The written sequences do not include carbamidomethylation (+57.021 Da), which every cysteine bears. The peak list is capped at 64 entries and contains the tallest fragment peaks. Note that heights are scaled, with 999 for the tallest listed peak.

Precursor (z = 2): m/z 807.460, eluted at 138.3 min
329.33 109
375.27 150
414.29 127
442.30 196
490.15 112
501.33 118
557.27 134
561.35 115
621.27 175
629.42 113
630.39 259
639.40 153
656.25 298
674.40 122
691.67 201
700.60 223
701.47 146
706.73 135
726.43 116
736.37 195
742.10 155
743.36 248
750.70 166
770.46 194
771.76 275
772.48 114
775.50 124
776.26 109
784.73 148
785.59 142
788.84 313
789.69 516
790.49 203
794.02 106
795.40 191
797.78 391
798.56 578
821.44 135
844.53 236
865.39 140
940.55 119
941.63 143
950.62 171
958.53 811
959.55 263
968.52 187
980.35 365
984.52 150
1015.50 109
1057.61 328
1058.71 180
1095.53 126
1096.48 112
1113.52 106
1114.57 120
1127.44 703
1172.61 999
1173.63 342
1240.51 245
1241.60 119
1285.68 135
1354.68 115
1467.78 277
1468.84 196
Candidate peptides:
1) ITNIDVNTLEQLIK - very high
PTMs: none
Formula: C71H124N18O24
Calculated mass: 1612.9036 Da
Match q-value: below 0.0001
Neutral mass: 1612.905 Da
Ions assigned:
a4+ 414.29
b4+ 442.30
y4+ 501.33
b5+ 557.27
y5+ 630.39
b6-NH3+ 639.40
b6+ 656.25
y12++ 700.60
y6-NH3+ 726.43
y6+ 743.36
b7+ 770.46
prec-H2O++ 798.56
y7+ 844.53
y8-H2O+ 940.55
y8+ 958.53
y8+ isotope 959.55
b9+ 984.52
y9+ 1057.61
y9+ isotope 1058.71
b10-H2O+ 1095.53
b10+ 1113.52
y10+ 1172.61
y10+ isotope 1173.63
y11+ 1285.68
b12+ 1354.68
b13+ 1467.78
b13+ isotope 1468.84

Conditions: organism=Magallana gigas. The sample: material: gill mitochondria; extract: phosphoprotein-enriched mitochondrial proteins. The protease used was trypsin. Peptides were fragmented with CID. MS2 resolution: low (0.5 m/z tolerance).